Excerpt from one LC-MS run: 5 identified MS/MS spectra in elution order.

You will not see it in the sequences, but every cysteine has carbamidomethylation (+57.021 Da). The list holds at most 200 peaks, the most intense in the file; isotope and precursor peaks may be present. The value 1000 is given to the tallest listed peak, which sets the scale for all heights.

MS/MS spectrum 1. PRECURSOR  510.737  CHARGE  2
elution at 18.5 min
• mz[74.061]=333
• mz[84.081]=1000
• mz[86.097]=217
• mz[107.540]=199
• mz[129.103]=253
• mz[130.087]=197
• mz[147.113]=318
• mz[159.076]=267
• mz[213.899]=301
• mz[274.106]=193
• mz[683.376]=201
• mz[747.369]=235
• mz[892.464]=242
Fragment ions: 84.081 -> K-NH3 immonium | 74.061 -> a1 | 147.113 -> y1 | 159.076 -> b2 | 129.103 -> y1-H2O | 747.369 -> y7 | 683.376 -> y7-CH4SO | 130.087 -> y1-NH3 | 274.106 -> b3
Peptide call: TGDGPM[+15.9949]EAVK
Match confidence: high, 90%

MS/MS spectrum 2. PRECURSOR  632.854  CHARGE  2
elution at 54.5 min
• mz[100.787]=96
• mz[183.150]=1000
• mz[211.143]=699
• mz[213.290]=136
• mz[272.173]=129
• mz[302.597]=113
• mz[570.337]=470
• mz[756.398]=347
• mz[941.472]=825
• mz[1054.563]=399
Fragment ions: 183.150 -> a2 | 941.472 -> y9 | 211.143 -> b2 | 570.337 -> y5 | 1054.563 -> y10 | 756.398 -> y7 | 272.173 -> y2
Peptide call: LPLGQADGIQPR
Match confidence: high, 90%

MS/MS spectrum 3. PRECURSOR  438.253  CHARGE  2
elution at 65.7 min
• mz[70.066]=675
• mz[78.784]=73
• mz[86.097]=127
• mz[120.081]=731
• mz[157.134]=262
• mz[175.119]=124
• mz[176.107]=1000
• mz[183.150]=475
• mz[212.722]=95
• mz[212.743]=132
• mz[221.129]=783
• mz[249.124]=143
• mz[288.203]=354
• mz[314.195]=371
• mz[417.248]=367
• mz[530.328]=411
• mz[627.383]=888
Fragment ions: 627.383 -> y5 | 221.129 -> a2 | 120.081 -> F immonium | 70.066 -> P immonium | 530.328 -> y4 | 314.195 -> y5++ | 417.248 -> y3 | 288.203 -> y2 | 249.124 -> b2 | 86.097 -> L/I immonium | 175.119 -> y1
Peptide call: FTPLELR
Match confidence: high, 85%
Next best: FTPIELR (very low, 15%)
Mass alone cannot separate the I and L versions.

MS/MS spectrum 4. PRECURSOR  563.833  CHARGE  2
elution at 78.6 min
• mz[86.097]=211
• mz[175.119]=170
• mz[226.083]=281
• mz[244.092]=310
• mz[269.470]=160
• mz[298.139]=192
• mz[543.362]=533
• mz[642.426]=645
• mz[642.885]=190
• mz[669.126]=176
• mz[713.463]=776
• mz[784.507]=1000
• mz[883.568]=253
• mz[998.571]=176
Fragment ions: 784.507 -> y8 | 713.463 -> y7 | 642.426 -> y6 | 543.362 -> y5 | 244.092 -> b2 | 226.083 -> b2-H2O | 883.568 -> y9 | 86.097 -> L/I immonium | 175.119 -> y1
Peptide call: QDVAAVALALR
Match confidence: very high, 99%

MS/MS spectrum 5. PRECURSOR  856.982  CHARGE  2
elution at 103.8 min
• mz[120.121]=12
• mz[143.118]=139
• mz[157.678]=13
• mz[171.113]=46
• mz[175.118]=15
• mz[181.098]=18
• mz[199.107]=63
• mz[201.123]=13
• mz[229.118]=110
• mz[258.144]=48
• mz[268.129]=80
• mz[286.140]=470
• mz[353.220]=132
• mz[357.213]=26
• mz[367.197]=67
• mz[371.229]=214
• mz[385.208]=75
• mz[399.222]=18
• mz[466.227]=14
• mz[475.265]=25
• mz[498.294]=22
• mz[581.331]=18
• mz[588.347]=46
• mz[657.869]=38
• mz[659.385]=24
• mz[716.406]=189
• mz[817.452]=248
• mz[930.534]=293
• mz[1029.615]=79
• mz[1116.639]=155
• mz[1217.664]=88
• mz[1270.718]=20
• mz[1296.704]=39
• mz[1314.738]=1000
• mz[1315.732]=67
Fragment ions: 1314.738 -> y13 | 286.140 -> b3 | 930.534 -> y9 | 817.452 -> y8 | 371.229 -> a4 | 716.406 -> y7 | 1116.639 -> y11 | 143.118 -> internal GI-CO | 229.118 -> b2 | 1217.664 -> y12 | 268.129 -> b3-H2O | 1029.615 -> y10 | 385.208 -> internal PTSV | 1315.732 -> y13 M+1 | 199.107 -> internal PT | 258.144 -> a3 | 171.113 -> internal GI | 588.347 -> y5 | 657.869 -> y13++ | 475.265 -> y4 | 659.385 -> y6 | 498.294 -> internal PTSVL | 399.222 -> b4 | 181.098 -> internal PT-H2O | 175.118 -> y1 | 201.123 -> a2
Peptide call: LDGIPTSVLTGALTQAR
Match confidence: very high, 99%

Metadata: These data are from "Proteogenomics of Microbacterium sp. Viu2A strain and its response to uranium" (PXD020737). The material is from Microbacterium sp. Conditions of this sample: strain: Viu2A. Proteolytic enzyme: trypsin. The data come from Q Exactive HF.